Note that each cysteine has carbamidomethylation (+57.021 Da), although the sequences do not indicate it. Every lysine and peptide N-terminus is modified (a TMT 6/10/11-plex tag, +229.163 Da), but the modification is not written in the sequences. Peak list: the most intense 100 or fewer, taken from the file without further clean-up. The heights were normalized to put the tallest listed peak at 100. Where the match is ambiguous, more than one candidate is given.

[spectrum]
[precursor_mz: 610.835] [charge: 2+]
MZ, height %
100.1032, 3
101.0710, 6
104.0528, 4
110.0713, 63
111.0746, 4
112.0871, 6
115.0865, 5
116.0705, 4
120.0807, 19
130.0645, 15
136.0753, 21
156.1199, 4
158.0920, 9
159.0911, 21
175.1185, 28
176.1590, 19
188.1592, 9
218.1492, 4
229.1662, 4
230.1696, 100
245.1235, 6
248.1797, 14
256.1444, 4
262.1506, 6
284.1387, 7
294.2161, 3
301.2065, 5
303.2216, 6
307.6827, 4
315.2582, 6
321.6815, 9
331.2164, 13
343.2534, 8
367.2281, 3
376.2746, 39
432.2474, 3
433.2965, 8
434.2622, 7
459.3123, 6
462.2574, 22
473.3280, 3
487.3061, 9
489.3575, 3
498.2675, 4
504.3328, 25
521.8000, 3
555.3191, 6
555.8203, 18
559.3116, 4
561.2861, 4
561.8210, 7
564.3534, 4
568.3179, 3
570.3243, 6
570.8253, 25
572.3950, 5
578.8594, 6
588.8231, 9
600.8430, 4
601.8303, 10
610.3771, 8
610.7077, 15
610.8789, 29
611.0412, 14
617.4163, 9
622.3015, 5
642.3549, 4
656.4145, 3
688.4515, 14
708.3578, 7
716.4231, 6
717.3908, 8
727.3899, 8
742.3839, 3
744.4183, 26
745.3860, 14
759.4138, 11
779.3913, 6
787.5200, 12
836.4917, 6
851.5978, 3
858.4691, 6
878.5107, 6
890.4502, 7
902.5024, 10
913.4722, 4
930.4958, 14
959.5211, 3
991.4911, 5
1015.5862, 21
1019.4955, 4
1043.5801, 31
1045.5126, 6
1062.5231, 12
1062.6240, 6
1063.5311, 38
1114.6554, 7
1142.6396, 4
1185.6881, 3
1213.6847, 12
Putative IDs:
1. TMPWLTSR - 0.99
Formula: C52[13C]4H90N13[15N]O14S
Bonds covered: 7 of 7
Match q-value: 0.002
Protein match: Alpha actinin (NEMVEDRAFT_v1g206855, A7S4X0)
Protein positions: 289-296
Residues the ladder does not order: none
Matched peaks: imm. M (104.0528); imm. R-NH3 (112.0871); y1-NH3 (158.0920); imm. W (159.0911); y1 (175.1185); tag ion (230.1696); y2-NH3 (245.1235); y2 (262.1506); a1 (303.2216); b1 (331.2164); a2 (434.2622); b2 (462.2574); b3 (559.3116); precursor-H2O(2+) (601.8303); a4 (717.3908); y6-NH3 (742.3839); b4 (745.3860); y6 (759.4138); b5 (858.4691); y7 (890.4502); b6 (959.5211)

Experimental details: Sample species: Nematostella vectensis. Sample details: material: decellularized mesoglea (extracellular matrix). The protease used was trypsin. The instrument in this experiment was Q Exactive.